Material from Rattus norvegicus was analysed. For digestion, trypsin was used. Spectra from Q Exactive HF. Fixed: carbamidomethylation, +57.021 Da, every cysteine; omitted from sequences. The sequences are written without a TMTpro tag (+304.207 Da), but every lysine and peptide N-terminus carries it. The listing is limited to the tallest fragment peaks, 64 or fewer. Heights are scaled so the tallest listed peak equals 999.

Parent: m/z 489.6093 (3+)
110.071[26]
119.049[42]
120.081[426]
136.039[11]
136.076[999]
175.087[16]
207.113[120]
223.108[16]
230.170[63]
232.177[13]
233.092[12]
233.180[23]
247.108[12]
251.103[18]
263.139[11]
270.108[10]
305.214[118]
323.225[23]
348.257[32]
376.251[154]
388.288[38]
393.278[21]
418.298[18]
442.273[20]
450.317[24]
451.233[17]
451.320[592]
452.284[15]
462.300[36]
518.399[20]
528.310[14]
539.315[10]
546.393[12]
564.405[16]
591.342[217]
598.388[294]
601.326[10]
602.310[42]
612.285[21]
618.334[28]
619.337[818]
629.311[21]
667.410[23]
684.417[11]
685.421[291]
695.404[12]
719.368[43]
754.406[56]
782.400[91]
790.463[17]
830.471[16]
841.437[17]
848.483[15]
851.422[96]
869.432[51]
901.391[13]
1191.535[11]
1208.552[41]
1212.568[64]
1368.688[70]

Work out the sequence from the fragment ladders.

The precursor has m/z 489.6093 and charge 3+, which gives a neutral mass of 1465.806 Da.

y ladder as read from the C-terminus, with water plus a proton (19.018) as the base:
y1 451.320: +432.302 = K(+304.21)
y2 598.388: +147.068 = F
y3 685.421: +87.033 = S
y4 848.483: +163.062 = Y
From the last y ion up to MH+: 618.33 = a gap, perhaps Q + W, after taking off the terminal +304.21

b ladder, starting at 1.007 for a proton, read from the N-terminus:
b1 376.251: +375.244 = A with the terminal +304.21
b3 619.337: +243.086 = a gap, perhaps D + Q, or E + N, or G + W
b4 782.400: +163.063 = Y
b5 869.432: +87.032 = S
From the final b ion to the full peptide (MH+, water subtracted): 579.37 = a gap, perhaps F + K(+304.21)

From these steps alone: A[243.086]YSFK.

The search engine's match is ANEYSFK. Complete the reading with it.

243.086: NE, 243.086 by calculation
Calculated mass 1465.806 Da; observed 1465.806 Da.

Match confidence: secure
Fragment ions: imm. Y (136.076), b_3 (619.337), y_1 (451.320), imm. F (120.081), y_2 (598.388), y_3 (685.421), a_3 (591.342), b_1 (376.251), intact tag (305.214), b_5-H2O (851.422), b_4 (782.400), a_4 (754.406), b_5 (869.432), b_3-NH3 (602.310), a_2 (462.300), a_1 (348.257), y_3-H2O (667.410), YS internal (251.103), a_5 (841.437), y_4-H2O (830.471), YS-CO internal (223.108), y_4 (848.483), YS-H2O internal (233.092), b_3-H2O (601.326)